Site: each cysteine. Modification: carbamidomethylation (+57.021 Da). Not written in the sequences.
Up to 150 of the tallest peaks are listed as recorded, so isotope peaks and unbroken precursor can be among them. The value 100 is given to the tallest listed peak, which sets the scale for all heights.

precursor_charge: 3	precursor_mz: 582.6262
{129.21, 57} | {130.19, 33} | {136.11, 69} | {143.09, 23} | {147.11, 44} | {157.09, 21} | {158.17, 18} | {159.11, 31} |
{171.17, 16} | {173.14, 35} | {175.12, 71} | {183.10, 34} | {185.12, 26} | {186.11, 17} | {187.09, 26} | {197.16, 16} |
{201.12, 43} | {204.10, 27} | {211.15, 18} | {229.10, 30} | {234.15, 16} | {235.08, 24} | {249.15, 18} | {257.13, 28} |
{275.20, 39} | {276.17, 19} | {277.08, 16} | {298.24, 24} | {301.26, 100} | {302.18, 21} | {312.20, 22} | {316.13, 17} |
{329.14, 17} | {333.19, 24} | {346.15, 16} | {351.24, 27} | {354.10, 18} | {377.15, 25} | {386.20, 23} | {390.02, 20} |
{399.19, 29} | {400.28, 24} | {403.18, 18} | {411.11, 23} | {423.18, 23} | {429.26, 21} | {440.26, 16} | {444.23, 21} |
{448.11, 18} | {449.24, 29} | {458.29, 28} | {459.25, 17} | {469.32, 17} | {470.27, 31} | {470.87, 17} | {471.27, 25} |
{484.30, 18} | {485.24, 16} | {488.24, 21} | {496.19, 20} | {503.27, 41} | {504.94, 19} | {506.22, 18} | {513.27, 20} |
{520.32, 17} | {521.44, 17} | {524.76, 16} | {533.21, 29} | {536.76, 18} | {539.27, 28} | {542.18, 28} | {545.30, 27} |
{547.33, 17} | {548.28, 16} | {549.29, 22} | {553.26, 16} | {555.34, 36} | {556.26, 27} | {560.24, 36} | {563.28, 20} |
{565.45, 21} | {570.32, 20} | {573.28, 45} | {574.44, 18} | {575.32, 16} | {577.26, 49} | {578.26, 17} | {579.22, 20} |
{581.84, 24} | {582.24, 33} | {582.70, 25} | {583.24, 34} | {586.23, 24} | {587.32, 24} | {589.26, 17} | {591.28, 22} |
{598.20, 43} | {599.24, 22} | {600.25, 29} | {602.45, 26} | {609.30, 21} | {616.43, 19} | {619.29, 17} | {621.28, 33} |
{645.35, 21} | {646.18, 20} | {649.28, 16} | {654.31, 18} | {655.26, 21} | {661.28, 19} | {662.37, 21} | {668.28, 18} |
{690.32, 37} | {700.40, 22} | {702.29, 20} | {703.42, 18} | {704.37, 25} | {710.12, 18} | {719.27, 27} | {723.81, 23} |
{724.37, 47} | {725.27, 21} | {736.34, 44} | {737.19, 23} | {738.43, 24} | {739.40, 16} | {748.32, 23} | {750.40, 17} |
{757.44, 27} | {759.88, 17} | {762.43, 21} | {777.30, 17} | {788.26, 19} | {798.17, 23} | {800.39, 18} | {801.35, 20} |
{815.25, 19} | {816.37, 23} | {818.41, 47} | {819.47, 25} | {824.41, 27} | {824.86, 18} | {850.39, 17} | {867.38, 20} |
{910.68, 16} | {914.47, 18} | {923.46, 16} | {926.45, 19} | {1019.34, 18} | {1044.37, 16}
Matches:
- NHFAQGCIDSLLDKK (prob. 99%)
Modified residues: only the fixed ones; Precursor error: +0.1 ppm; Intensity explained: 14%; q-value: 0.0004; From protein: WD-40 repeat (Tery_3932, Q10XR1); Location: 45-59; Precursor neutral mass: 1744.857 Da; Residues the ladder does not order: H2-F3, L12-D13
Assignments:
mz,ion
147.11,y1+ +K
275.20,y2+ +K
503.27,y4+ +LD
616.43,y5+ +L
703.42,y6+ +S
818.41,y7+ +D
816.37,y14++
399.19,b3+ +NHF
470.27,b4+ +A
598.20,b5+ +Q
655.26,b6+ +G
815.25,b7+ +C
736.34,b13++
257.13,y2-H2O+
800.39,b14++ or y7-H2O+
599.24,b5+ iso1
819.47,y7+ iso1

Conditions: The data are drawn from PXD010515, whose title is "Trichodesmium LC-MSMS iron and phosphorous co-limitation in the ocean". The sample originates from Trichodesmium erythraeum IMS101. Enzyme: trypsin. Acquired on Orbitrap Fusion. MS2 resolution: low (0.5 m/z tolerance).